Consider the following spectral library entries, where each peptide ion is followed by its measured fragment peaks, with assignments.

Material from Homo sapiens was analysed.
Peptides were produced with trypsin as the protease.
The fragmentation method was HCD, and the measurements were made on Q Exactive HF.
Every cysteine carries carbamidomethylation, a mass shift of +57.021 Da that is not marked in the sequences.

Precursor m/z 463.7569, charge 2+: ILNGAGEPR
110.071:8
120.081:16
129.102:50
130.086:8
133.043:8
136.076:52
147.113:19
165.055:8
173.129:25
175.119:15 y1
182.081:14
187.144:10
199.181:75 a2
201.124:14
216.134:9
216.300:18
227.175:23 b2
230.097:10
250.119:10
255.145:14 y2-NH3
258.091:32
272.172:50 y2
294.182:11
342.113:15
351.205:9
390.127:7
418.121:16
441.739:10
458.235:23 y4
502.142:12
529.275:10 y5
586.295:34 y6
599.195:81
605.252:7
651.316:9
683.311:13 y7-NH3
700.337:100 y7
727.290:27
813.417:17 y8
814.316:51
Probability: 99%

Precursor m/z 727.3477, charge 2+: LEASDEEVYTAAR
110.068:5
129.099:4
147.109:6
169.130:5
175.115:4
197.124:15
201.119:3
203.098:10
215.135:13
218.146:6
231.097:8
237.130:3
243.134:16 b2
298.176:6
310.212:21
331.234:20
346.124:4
379.234:7
381.249:16
397.245:14
418.240:3 y4
468.281:3
482.333:3
492.318:11
509.346:3
510.329:8
527.355:100
563.355:8
581.305:6 y5
640.340:5
680.378:5 y6
809.417:5 y7
820.460:4
891.497:5
938.458:5 y8
1053.483:5 y9
1107.575:3
1140.517:9 y10
1211.552:12 y11
1222.604:4
Probability: 99%